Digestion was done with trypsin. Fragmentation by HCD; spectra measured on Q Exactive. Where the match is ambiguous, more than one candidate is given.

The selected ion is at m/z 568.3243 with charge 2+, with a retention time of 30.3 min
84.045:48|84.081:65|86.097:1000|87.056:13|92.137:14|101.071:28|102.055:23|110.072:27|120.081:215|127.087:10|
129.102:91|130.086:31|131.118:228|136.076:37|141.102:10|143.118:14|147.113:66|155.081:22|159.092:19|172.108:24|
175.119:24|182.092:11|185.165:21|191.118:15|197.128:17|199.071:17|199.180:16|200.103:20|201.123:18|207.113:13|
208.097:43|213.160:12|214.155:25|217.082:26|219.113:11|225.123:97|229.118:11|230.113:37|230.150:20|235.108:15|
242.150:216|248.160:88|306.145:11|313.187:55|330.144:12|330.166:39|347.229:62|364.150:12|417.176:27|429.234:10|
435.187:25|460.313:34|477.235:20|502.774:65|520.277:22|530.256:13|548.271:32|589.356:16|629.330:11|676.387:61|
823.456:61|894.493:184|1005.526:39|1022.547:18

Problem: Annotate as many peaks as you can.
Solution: y1 +K at 147.113; y2 +T at 248.160; y3 +V at 347.229; y4 +L at 460.313; y5 +E at 589.356; y6 +S at 676.387; y7 +F at 823.456; y8 +A at 894.493; y9 +Q at 1022.547; b2 +IQ at 242.150; b3 +A at 313.187; y1-18 at 129.102; y1-17 at 130.086; y2-18 at 230.150; y9-17 at 1005.526; y9-18^2 at 502.774; b2-17 at 225.123; b5-17 at 530.256; a2 at 214.155; int(QA-28) at 172.108; int(LV-28) at 185.165; int(AF-28) at 191.118; int(SE-18) at 199.071; int(QA) at 200.103; int(VT) at 201.123; int(FS-28) at 207.113; int(LV) at 213.160; int(SE) at 217.082; int(AF) at 219.113; int(FS) at 235.108; int(AFS) at 306.145; int(SEL) at 330.166; int(FSE) at 364.150; int(SELV) at 429.234; int(AFSE) at 435.187; int(FSEL) at 477.235; imm E-18 at 84.045; imm K-17 at 84.081; imm L/I at 86.097; imm Q at 101.071; imm E at 102.055; imm F at 120.081

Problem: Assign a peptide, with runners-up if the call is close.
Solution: IQAFSELVTK (prob. 99%)